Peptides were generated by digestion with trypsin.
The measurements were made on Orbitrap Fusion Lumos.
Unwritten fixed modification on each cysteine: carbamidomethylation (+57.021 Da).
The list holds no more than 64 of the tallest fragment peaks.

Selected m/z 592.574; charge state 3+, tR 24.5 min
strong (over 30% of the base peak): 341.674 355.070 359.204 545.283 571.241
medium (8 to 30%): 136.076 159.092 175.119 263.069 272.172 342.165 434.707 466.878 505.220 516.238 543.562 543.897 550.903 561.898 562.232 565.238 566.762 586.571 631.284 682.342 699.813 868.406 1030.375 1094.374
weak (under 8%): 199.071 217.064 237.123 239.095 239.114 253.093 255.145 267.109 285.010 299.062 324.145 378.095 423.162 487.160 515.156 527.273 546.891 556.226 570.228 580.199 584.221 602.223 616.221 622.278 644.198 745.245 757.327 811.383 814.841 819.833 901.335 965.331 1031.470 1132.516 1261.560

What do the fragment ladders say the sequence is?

The precursor sits at m/z 592.574 with charge 3+, so the neutral mass is 1774.700 Da.

From a start of water plus a proton (19.018), the y ions read from the C-terminal end:
y1 175.119: +156.101 = R
y2 272.172: +97.053 = P
y3 359.204: +87.032 = S
y4 545.283: +186.079 = W
y5 682.342: +137.059 = H
y6 811.383: +129.041 = E
y7 868.406: +57.023 = G
y8 1031.470: +163.064 = Y
y9 1132.516: +101.046 = T
y10 1261.560: +129.044 = E
From: last y ion; to: whole peptide (MH+); difference: 514.15 = unidentified residues

The b series goes from the N-terminus, and its starting value is a proton (1.007):
b2 263.069: +262.062 = a mass that would fit D + M(+15.99), or M + M
b3 378.095: +115.026 = D
b4 515.156: +137.061 = H
b5 644.198: +129.042 = E
b6 745.245: +101.047 = T
b8 965.331: +220.086 = a mass that would fit G + Y
b9 1094.374: +129.043 = E

Sequence with mass gaps: [262.062]DHETYGEHWSPR.

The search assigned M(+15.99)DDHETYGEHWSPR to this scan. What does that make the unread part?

262.062 Da is M(+15.99)D, whose residues add up to 262.062.
Whole peptide: calculated 1774.701 Da, measured 1774.700.

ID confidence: 99%
Ion assignments: {"imm Y": 136.076, "imm W": 159.092, "y1": 175.119, "b2-CH4SO": 199.071, "internal-HE-CO": 239.114, "internal-DH": 253.093, "y2-NH3": 255.145, "b2": 263.069, "internal-HE": 267.109, "y2": 272.172, "internal-HW": 324.145, "y5++": 341.674, "y3": 359.204, "b3": 378.095, "y7++": 434.707, "y11+++": 466.878, "a4": 487.160, "y12+++": 505.220, "b4": 515.156, "y8++": 516.238, "y4-H2O": 527.273, "y13+++": 543.562, "y13+++ iso1": 543.897, "y4": 545.283, "y9++": 566.762, "prec-CH4SO+++": 571.241, "b5-CH4SO": 580.199, "prec-H2O+++": 586.571, "b10++": 616.221, "y10-H2O++": 622.278, "y10++": 631.284, "b5": 644.198, "y5": 682.342, "y11++": 699.813, "b6": 745.245, "y12++": 757.327, "y6": 811.383, "y13++": 814.841, "y7": 868.406, "b8-CH4SO": 901.335, "b8": 965.331, "b9-CH4SO": 1030.375, "y8": 1031.470, "b9": 1094.374, "y9": 1132.516, "y10": 1261.560}